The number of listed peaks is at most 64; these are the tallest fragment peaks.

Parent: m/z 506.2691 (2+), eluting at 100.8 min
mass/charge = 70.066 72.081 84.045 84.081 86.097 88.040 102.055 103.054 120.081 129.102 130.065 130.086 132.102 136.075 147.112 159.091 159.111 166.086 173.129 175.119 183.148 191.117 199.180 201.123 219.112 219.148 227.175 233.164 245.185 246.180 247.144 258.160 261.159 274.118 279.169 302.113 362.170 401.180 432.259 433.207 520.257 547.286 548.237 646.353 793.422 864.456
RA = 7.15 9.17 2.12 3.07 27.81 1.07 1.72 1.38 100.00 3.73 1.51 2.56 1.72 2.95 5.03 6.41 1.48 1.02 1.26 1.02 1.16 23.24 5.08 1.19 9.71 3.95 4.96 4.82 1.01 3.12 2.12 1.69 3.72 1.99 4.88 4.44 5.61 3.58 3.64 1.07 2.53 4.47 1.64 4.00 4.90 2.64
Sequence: FAFVDWVK
Probability: 99%
Modifications: none; Theoretical neutral mass: 1010.5226 Da; Explained intensity: 71%
Fragment ions: 147.112 [y1]; 246.180 [y2]; 432.259 [y3]; 547.286 [y4]; 646.353 [y5]; 793.422 [y6]; 864.456 [y7]; 219.112 [b2]; 129.102 [y1-H2O]; 130.086 [y1-NH3]; 191.117 [a2]; 219.148 [int(FV-CO)]; 247.144 [int(FV)]; 274.118 [int(DW-CO)]; 302.113 [int(DW)]; 362.170 [int(FVD)]; 401.180 [int(VDW)]; 433.207 [int(AFVD)]; 72.081 [V immonium]; 84.081 [K-NH3 immonium]; 88.040 [D immonium]; 120.081 [F immonium]; 159.091 [W immonium]

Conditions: Sample: Danio rerio. The sample was digested using trypsin. Acquisition was done on Q Exactive.